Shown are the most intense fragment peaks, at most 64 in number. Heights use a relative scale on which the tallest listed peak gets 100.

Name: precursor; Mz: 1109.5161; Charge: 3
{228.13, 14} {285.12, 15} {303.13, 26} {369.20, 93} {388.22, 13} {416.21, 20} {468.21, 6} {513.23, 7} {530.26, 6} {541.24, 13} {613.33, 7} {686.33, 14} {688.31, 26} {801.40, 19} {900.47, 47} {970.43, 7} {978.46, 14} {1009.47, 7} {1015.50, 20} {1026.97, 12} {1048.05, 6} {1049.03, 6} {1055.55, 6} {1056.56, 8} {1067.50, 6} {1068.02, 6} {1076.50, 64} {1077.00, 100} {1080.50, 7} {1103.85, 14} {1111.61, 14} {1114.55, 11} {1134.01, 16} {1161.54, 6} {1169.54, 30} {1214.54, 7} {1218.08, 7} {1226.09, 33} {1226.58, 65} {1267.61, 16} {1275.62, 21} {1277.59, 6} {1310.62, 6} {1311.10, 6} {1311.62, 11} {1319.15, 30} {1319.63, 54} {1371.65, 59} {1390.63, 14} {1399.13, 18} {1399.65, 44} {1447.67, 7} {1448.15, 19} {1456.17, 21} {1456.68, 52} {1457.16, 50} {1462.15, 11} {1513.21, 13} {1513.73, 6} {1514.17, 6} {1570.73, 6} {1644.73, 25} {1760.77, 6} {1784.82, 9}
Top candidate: STNLNC[Carbamidomethyl]SVIADVRHDGSEPC[Carbamidomethyl]VDVLFGDGHR, very strong
PTMs: carbamidomethylation on C6 and carbamidomethylation on C20
Theoretical neutral mass: 3325.5204 Da
Mass error: +1.8 ppm
Bonds covered: 18 of 29
Matched peaks: 228.13 (internal NL); 285.12 (b3-H2O); 303.13 (b3); 369.20 (y3); 388.22 (a4); 416.21 (b4); 513.23 (b5-NH3); 530.26 (b5); 541.24 (y5); 686.33 (y12^2); 688.31 (y6); 801.40 (y7); 900.47 (y8); 978.46 (b18^2); 1015.50 (y9); 1026.97 (b19^2); 1067.50 (y19-H2O^2); 1076.50 (y19^2); 1077.00 (y19^2 13C); 1080.50 (y29^3); 1103.85 (precursor-NH3^3); 1134.01 (y20^2); 1169.54 (y21^2); 1226.09 (y22^2); 1226.58 (y22^2 13C); 1275.62 (y23^2); 1310.62 (y24-NH3^2); 1311.10 (b24-H2O^2); 1371.65 (y12); 1390.63 (y25-NH3^2); 1399.13 (y25^2); 1456.17 (y26^2); 1456.68 (y26^2 13C); 1644.73 (y15)

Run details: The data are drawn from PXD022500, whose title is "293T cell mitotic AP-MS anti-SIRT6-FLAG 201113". Source organism: Homo sapiens. Conditions of this sample: strain: HEK293T; material: cells; treatment: paclitaxel (mitotic arrest); time: mitosis; medium: DMEM with 10% fetal bovine serum; extract: anti-FLAG immunoprecipitation, in-gel digest. The protein sample was treated with trypsin for digestion. Instrument: Q Exactive HF (fragmentation by HCD).